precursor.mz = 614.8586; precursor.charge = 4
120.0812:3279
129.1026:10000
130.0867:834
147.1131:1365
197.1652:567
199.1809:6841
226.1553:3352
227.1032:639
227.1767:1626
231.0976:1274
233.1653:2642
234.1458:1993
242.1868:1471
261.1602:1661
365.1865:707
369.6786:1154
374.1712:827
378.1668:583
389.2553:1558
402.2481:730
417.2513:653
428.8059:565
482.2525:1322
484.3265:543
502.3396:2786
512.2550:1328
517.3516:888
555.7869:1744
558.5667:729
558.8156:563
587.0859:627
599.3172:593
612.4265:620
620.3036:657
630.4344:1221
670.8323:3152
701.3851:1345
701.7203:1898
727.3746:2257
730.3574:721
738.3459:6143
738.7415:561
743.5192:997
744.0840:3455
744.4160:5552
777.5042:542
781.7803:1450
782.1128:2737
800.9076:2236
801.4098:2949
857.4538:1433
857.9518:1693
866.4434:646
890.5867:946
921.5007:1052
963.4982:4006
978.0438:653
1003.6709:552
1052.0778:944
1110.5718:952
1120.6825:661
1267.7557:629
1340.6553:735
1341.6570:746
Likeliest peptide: ILKFLKLFITEFPKPEFMSK 99%
Mods: none
Elemental formula: C122H190N24O27S
Calculated mass: 2455.3953 Da
Cleavages seen: 18 of 19
Protein: 5'-AMP-activated protein kinase subunit gamma-1 (PRKAG1, P54619)
Residues the ladder does not order: P15-E16
Peak annotations: [(147.1131, "y1"), (234.1458, "y2"), (365.1865, "y3"), (512.2550, "y4"), (738.3459, "y6"), (369.6786, "y6++"), (866.4434, "y7"), (963.4982, "y8"), (482.2525, "y8++"), (1110.5718, "y9"), (555.7869, "y9++"), (620.3036, "y10++"), (1340.6553, "y11"), (670.8323, "y11++"), (727.3746, "y12++"), (800.9076, "y13++"), (857.4538, "y14++"), (921.5007, "y15++"), (978.0438, "y16++"), (701.3851, "y17+++"), (744.0840, "y18+++"), (781.7803, "y19+++"), (227.1767, "b2"), (502.3396, "b4"), (743.5192, "b6"), (428.8059, "b7++"), (1003.6709, "b8"), (129.1026, "y1-H2O"), (130.0867, "y1-NH3"), (484.3265, "b4-H2O"), (199.1809, "a2"), (226.1553, "PK internal"), (227.1032, "PE internal"), (231.0976, "TE internal"), (233.1653, "FL-CO internal"), (242.1868, "LK internal"), (261.1602, "FL internal"), (374.1712, "EFP internal"), (378.1668, "TEF internal"), (389.2553, "LKF internal"), (517.3516, "KFLK internal"), (599.3172, "PKPEF internal"), (730.3574, "PKPEFM internal"), (120.0812, "immonium F"), (701.7203, "y17+++ 13C"), (744.4160, "y18+++ 13C"), (782.1128, "y19+++ 13C"), (801.4098, "y13++ 13C"), (857.9518, "y14++ 13C"), (1341.6570, "y11 13C")]

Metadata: The sample was taken from Homo sapiens. Proteolysis: trypsin. The fragmentation method was HCD.